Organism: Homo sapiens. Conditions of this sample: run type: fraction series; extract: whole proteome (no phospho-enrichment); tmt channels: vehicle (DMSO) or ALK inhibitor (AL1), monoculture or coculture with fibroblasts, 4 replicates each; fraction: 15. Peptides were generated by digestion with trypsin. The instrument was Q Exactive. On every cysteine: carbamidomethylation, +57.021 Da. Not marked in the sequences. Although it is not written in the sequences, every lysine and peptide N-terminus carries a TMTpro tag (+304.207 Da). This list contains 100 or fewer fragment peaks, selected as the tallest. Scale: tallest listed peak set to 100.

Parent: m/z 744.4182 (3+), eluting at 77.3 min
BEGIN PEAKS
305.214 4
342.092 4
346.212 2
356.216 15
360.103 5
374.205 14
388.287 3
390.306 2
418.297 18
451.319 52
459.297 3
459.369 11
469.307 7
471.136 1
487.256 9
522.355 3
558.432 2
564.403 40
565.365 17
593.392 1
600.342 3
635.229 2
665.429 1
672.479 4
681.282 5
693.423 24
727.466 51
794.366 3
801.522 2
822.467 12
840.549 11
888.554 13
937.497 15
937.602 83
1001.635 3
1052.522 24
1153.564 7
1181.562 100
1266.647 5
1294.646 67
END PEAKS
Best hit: LFQEDDEIPLYLK
Match confidence: 0.99
Modified residues: only the fixed ones
Formula: C92[13C]14H165N17[15N]4O30
Monoisotopic mass: 2230.2382 Da
Share of listed intensity explained: 87%
Backbone bonds with an ion: 12 of 12
Protein match: Cytochrome c oxidase subunit 7A2, mitochondrial (COX7A2, P14406)
Protein positions: 34-46
Stretches of unproven order: none
Fragment matches:
1181.562 → b(7)
937.602 → y(5)
1294.646 → b(8)
451.319 → y(1)
727.466 → y(3)
564.403 → y(2)
693.423 → b(3)
1052.522 → b(6)
418.297 → b(1)
565.365 → b(2)
937.497 → b(5)
374.205 → internal PLY
822.467 → b(4)
840.549 → y(4)
1153.564 → a(7)
469.307 → y(5)^2
360.103 → internal EDD
1266.647 → a(8)
305.214 → whole tag
342.092 → internal EDD-H2O
390.306 → a(1)
665.429 → a(3)